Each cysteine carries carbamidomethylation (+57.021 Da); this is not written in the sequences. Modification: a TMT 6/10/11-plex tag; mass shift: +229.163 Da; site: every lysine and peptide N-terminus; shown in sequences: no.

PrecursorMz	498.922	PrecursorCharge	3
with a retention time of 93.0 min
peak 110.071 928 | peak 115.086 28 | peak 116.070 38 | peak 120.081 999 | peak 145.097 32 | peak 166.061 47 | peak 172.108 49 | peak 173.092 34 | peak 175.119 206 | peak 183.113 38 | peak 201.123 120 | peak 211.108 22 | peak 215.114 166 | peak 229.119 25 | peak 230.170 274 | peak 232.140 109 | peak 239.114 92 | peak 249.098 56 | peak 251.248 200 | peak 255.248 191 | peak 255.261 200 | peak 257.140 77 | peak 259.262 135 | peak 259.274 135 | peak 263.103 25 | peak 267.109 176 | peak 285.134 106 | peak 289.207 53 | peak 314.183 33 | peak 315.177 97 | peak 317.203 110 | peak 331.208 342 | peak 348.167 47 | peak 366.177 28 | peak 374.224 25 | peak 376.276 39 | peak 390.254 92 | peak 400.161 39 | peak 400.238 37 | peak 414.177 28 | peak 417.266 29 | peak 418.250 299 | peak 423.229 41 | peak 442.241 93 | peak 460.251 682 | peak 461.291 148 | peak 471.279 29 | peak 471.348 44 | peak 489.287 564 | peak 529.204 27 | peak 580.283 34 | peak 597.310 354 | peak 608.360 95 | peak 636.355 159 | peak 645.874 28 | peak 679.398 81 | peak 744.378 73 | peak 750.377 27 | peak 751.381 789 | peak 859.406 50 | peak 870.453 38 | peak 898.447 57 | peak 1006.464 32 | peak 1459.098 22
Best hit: STAFDFHEVGR (confidence 0.99)
Formula: C64[13C]4H100N17[15N]O20
Monoisotopic mass: 1493.7466 Da
Bond coverage: 10 of 10
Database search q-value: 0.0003
Observed mass: 1493.744 Da
Identified fragments:
y1	175.119
y2	232.140
y3	331.208
y4	460.251
y5	597.310
y6	744.378
y7	859.406
b1	317.203
b2	418.250
b3	489.287
b4	636.355
b5	751.381
b6	898.447
y2-NH3	215.114
y3-NH3	314.183
y4-H2O	442.241
y5-NH3	580.283
b2-H2O	400.238
b3-H2O	471.279
a1	289.207
a2	390.254
a3	461.291
a4	608.360
a6	870.453
int TA-CO	145.097
int TA	173.092
int EV-CO	201.123
int EV-H2O	211.108
int EV	229.119
int HE-CO	239.114
int HE-H2O	249.098
int FH-CO	257.140
int FD	263.103
int HE	267.109
int FH	285.134
int HEV-H2O	348.167
int HEV	366.177
int DFH	400.161
int FHE	414.177
int DFHE	529.204
immonium H	110.071
immonium F	120.081
whole tag	230.170

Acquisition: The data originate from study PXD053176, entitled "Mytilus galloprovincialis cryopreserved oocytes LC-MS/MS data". Organism: Mytilus galloprovincialis. Recorded for this sample: material: oocytes; multiplexed conditions: seawater control, DMSO 1.5 M, ethylene glycol 1.5 M, each cryoprotectant with flash freezing or monitored slow freezing; fraction: 4. Proteolysis was carried out with trypsin. Measurements were performed with LTQ Orbitrap Elite as the instrument.